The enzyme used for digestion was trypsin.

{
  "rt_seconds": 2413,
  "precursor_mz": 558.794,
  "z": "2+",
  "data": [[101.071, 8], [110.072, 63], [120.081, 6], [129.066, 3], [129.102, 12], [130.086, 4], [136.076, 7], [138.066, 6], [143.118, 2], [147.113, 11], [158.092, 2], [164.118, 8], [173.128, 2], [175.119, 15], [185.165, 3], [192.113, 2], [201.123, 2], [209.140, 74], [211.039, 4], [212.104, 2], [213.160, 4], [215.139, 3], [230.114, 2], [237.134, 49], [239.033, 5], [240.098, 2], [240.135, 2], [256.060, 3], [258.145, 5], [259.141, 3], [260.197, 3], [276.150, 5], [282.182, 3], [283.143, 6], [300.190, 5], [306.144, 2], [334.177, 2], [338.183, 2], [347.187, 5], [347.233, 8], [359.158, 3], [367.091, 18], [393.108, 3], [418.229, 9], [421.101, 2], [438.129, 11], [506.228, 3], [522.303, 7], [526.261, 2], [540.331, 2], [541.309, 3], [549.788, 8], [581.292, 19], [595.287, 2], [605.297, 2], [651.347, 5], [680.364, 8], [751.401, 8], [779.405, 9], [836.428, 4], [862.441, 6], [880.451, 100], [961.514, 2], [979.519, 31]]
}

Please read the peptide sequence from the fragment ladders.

Neutral precursor mass: 1115.573 Da, from m/z 558.794 at charge 2+.

y series, read from the C-terminus, starting from water plus a proton (19.018):
y1 175.119: +156.101 = R
y? 522.303: +347.184 = a gap (residues unknown)
y? 651.347: +129.044 = E
y? 779.405: +128.058 = Q
y? 880.451: +101.046 = T
y? 979.519: +99.068 = V
MH+ - last y ion: 137.06 = H

From a start of one proton (1.007), the b ions read from the N-terminal end:
b2 237.134: +236.127 = possibly H + V (order not shown)
b3 338.183: +101.049 = T
b5 595.287: +257.104 = possibly A + W, or E + Q (order not shown)

The steps fix HVTQE[347.184 Da]R, where a mass stands for residues that they leave open.

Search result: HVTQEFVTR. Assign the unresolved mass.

FVT weighs 347.185, for the gap of 347.184.
The whole peptide comes to 1115.572 Da, against 1115.573 measured.

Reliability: confident, 99%
What each peak is: 101.071 (imm(Q)) | 110.072 (imm(H)) | 120.081 (imm(F)) | 158.092 (y1-NH3) | 173.128 (int. VT-CO) | 175.119 (y1) | 201.123 (int. VT) | 209.140 (a2) | 212.104 (int. TQ-H2O) | 230.114 (int. TQ) | 237.134 (b2) | 259.141 (y2-NH3) | 338.183 (b3) | 359.158 (int. TQE) | 522.303 (y4) | 549.788 (p-H2O(2+)) | 595.287 (b5) | 651.347 (y5) | 779.405 (y6) | 862.441 (y7-H2O) | 880.451 (y7) | 961.514 (y8-H2O) | 979.519 (y8)